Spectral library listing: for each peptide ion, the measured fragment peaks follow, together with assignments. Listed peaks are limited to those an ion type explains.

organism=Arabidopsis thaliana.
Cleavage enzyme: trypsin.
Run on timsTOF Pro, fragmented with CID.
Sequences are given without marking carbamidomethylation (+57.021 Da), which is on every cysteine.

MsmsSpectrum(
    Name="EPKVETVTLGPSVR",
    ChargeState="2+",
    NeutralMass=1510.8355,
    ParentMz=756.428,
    masses=[436.254, 454.267, 499.283, 628.367, 729.437, 929.546, 1058.597, 1157.654, 1382.814],
    heights=[17, 9, 7, 7, 25, 8, 8, 8, 100],
    ann=["b4-H2O", "b4", "b9^2+", "y6", "y7", "y9", "y10", "y11", "y13"]
)
How sure: firm, 99%